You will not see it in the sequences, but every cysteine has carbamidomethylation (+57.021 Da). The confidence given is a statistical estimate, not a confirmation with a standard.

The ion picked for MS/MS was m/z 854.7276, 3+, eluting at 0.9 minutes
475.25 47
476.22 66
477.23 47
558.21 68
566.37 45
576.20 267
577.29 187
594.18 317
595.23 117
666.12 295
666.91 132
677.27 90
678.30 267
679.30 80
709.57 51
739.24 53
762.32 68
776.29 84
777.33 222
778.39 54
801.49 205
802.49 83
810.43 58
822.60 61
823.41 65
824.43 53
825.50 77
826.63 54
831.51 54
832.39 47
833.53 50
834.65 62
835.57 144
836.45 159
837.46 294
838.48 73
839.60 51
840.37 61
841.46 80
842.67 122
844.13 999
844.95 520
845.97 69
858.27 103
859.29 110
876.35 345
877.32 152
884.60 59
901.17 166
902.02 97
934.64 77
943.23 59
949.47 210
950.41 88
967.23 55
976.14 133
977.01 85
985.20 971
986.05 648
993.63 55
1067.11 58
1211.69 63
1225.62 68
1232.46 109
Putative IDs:
* VTETYPANPNGSPDGITAVTTEN[+0.9840]GR: 0.85
* something unlisted: 0.15
Elemental formula: C107H168N30O43 | Share of listed intensity explained: 54% | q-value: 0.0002 | Measured neutral mass: 2561.161 Da | Order not fixed by the main ion series: T2-Y5, P6-A7, P9-S12, P13-I16, T17-A18, E22-R25
Peak assignments: 475.25 y9^2, 476.22 y4, 576.20 b5-H2O, 594.18 b5, 595.23 b5 isotope, 666.12 y13^2, 678.30 y6, 679.30 y6 isotope, 762.32 b7, 777.33 y7, 778.39 y7 isotope, 844.13 y17^2, 858.27 b17^2 or b8-H2O, 859.29 b8-NH3, 876.35 b8, 877.32 b8 isotope, 901.17 y18^2, 949.47 y9, 950.41 y9 isotope, 976.14 y20-H2O^2, 985.20 y20^2, 993.63 b20^2, 1232.46 y24^2

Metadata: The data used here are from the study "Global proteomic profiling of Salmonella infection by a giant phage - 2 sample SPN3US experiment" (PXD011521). Protease for the digest: trypsin. Acquired on LTQ Orbitrap Velos. Fragment tolerance: 0.5 m/z.